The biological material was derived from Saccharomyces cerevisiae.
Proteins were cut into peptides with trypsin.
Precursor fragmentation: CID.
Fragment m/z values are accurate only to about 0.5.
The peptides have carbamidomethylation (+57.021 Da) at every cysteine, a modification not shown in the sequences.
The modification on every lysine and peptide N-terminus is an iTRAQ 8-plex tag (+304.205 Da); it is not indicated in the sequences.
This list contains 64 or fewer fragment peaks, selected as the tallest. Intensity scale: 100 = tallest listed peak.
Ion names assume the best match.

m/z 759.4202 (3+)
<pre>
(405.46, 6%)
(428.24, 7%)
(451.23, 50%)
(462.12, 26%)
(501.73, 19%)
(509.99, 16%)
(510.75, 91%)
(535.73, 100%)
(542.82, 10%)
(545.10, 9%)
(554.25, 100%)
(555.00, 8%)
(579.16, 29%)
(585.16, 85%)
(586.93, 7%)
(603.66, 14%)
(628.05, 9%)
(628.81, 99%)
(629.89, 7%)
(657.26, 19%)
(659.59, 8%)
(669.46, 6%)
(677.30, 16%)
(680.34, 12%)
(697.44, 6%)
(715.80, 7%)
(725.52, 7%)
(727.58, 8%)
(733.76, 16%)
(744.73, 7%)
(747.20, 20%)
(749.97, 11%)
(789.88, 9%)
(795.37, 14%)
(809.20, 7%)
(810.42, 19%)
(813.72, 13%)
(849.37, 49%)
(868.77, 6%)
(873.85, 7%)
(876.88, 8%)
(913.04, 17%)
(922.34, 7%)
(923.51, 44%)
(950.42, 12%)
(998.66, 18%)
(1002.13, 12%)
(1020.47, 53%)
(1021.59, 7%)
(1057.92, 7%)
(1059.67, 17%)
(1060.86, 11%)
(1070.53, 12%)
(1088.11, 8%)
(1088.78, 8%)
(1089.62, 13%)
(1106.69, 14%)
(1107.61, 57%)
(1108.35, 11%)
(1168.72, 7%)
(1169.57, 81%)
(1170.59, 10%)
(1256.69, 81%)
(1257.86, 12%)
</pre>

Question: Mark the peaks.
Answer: 451.23 -> y1, 680.34 -> y3, 795.37 -> y4, 1020.47 -> y6, 510.75 -> y6(2+), 1107.61 -> y7, 554.25 -> y7(2+), 603.66 -> y8(2+), 733.76 -> y10(2+), 697.44 -> b3, 810.42 -> b4, 1070.53 -> b6, 535.73 -> b6(2+), 1169.57 -> b7, 585.16 -> b7(2+), 1256.69 -> b8, 628.81 -> b8(2+), 849.37 -> b12(2+), 462.12 -> y5(2+) or b5(2+), 677.30 -> y9(2+) or b9(2+), 923.51 -> y5 or b5, 1021.59 -> y6 13C, 1170.59 -> b7 13C, 1257.86 -> b8 13C

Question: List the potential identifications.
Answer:
#1 NDYIIFVSPQDTQK (almost certain, 99%)